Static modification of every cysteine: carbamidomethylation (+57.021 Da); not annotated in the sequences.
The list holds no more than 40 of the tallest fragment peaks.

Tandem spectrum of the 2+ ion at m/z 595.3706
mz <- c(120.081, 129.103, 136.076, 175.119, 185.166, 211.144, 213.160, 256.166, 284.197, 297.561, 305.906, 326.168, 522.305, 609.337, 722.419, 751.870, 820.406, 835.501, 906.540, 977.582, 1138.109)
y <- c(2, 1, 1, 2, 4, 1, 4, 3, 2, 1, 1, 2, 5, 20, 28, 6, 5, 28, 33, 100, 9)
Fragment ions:
mz,ion
175.119,y1 +R
522.305,y4 +SFL
609.337,y5 +S
722.419,y6 +L
835.501,y7 +L
906.540,y8 +A
977.582,y9 +A
213.160,b2 +VL
284.197,b3 +A
185.166,a2
256.166,int(LAA)
120.081,imm. F
Candidate peptides:
- VLAALLSSFLR (prob. 0.99)
Mods: none | Elemental formula: C56H96N14O14 | Monoisotopic mass: 1188.7230 Da | Intensity explained: 89% | Bond coverage: 7 of 10 | Precursor neutral mass: 1188.727 Da | Residues whose order the peaks leave open: V1-L2, S8-L10

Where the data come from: Species listed for the study: Homo sapiens and Toxoplasma gondii RH. Recorded for this sample: strain: RH AP2XII-1 mAID / AP2XI-2 mAID; material: infected human foreskin fibroblast cells; genotype: AP2XII-1 and AP2XI-2 conditional double knockdown (auxin-inducible degron); treatment: indole-3-acetic acid (AP2 depletion); time: 48 h; medium: DMEM with 10% fetal bovine serum. The digestion used trypsin. Recorded on Q Exactive HF.